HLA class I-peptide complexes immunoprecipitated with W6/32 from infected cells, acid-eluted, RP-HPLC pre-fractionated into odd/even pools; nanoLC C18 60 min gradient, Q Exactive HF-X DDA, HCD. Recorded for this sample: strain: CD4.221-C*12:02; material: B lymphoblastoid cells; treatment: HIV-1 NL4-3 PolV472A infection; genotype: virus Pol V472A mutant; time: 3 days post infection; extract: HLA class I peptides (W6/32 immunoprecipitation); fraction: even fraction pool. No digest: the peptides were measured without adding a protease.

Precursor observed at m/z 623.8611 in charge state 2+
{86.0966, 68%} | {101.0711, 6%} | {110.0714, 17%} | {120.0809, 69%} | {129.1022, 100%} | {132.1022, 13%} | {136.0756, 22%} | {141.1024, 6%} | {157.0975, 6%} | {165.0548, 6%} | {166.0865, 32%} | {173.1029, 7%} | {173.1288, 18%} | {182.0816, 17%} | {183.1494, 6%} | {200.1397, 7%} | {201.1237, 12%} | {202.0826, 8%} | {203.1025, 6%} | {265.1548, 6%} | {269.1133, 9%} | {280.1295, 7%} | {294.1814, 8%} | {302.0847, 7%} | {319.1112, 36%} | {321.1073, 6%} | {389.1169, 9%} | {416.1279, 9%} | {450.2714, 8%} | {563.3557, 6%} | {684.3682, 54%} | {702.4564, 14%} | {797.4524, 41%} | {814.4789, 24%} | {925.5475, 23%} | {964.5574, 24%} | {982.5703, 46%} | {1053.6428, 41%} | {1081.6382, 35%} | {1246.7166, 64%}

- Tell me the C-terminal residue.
  F = phenylalanine.

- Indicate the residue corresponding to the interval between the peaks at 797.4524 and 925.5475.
  The gap equals 128.0951 and corresponds to lysine (K), which has a residue mass of 128.0950.

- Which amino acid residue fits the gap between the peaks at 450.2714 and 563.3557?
  Between the peaks lies a gap of 113.0843, matching leucine or isoleucine (L/I), for which the residue mass is 113.0841.

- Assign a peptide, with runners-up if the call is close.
  AIREVDIKGVF (99%)

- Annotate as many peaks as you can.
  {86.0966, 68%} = Imm-L/I | {101.0711, 6%} = ? | {110.0714, 17%} = ? | {120.0809, 69%} = Imm-F | {129.1022, 100%} = internal-GV-CO | {132.1022, 13%} = ? | {136.0756, 22%} = ? | {141.1024, 6%} = ? | {157.0975, 6%} = internal-GV | {165.0548, 6%} = ? | {166.0865, 32%} = y1 | {173.1029, 7%} = ? | {173.1288, 18%} = ? | {182.0816, 17%} = ? | {183.1494, 6%} = ? | {200.1397, 7%} = ? | {201.1237, 12%} = ? | {202.0826, 8%} = ? | {203.1025, 6%} = ? | {265.1548, 6%} = y2 | {269.1133, 9%} = ? | {280.1295, 7%} = ? | {294.1814, 8%} = ? | {302.0847, 7%} = ? | {319.1112, 36%} = ? | {321.1073, 6%} = ? | {389.1169, 9%} = ? | {416.1279, 9%} = ? | {450.2714, 8%} = y4 | {563.3557, 6%} = y5 | {684.3682, 54%} = b6 | {702.4564, 14%} = ? | {797.4524, 41%} = b7 | {814.4789, 24%} = ? | {925.5475, 23%} = b8 | {964.5574, 24%} = b9-H2O | {982.5703, 46%} = b9 | {1053.6428, 41%} = a10 | {1081.6382, 35%} = b10 | {1246.7166, 64%} = p

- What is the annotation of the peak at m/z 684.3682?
  m/z 684.3682 is labelled b6, which refers to the first 6 residues (AIREVD), charge 1+.